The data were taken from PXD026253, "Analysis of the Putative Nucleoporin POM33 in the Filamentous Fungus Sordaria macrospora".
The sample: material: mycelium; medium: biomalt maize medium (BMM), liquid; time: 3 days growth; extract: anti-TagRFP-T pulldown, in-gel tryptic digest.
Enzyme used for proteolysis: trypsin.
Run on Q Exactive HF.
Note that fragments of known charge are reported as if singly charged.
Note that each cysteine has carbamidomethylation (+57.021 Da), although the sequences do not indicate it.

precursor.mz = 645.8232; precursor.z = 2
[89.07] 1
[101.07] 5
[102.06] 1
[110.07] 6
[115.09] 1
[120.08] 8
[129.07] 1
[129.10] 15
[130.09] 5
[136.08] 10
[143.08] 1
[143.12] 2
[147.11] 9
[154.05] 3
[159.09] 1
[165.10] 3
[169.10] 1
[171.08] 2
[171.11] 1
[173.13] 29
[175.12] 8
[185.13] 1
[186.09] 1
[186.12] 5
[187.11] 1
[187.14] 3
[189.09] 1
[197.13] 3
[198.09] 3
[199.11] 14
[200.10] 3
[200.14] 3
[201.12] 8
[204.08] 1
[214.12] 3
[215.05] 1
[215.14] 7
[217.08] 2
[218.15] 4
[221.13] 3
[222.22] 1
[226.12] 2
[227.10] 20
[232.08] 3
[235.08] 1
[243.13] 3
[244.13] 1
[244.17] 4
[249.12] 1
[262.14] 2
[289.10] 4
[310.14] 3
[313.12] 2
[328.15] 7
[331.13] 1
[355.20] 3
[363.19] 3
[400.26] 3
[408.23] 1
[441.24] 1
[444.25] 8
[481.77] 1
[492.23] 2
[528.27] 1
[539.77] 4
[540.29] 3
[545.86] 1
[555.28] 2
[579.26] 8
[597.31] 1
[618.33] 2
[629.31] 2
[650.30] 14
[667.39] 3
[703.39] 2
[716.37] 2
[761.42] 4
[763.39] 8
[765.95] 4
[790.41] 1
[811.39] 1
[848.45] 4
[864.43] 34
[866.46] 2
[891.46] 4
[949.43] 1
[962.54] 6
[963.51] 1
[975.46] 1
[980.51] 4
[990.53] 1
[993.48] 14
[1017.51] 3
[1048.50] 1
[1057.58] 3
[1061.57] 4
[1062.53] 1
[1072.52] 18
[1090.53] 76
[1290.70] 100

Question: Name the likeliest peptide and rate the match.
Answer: SLPETLASETDK
Confidence: 0.99
Competing matches: none close

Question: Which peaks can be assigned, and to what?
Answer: 102.06 [imm(E)] | 129.10 [y1-H2O] | 130.09 [y1-NH3] | 147.11 [y1] | 173.13 [a2] | 201.12 [b2] | 262.14 [y2] | 310.14 [int. PET-H2O] | 328.15 [int. PET] | 363.19 [y3] | 441.24 [int. LPET] | 492.23 [y4] | 528.27 [b5] | 579.26 [y5] | 650.30 [y6] | 763.39 [y7] | 864.43 [y8] | 975.46 [y9-H2O] | 993.48 [y9] | 1072.52 [y10-H2O] | 1090.53 [y10]

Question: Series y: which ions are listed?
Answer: y1, y2, y3, y4, y5, y6, y7, y8, y9 and y10.

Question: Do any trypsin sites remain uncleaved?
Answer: Missed sites: 0.

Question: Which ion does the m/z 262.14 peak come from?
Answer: The peak at m/z 262.14 is the ion y2, which here means the last 2 residues (DK), charge 1+.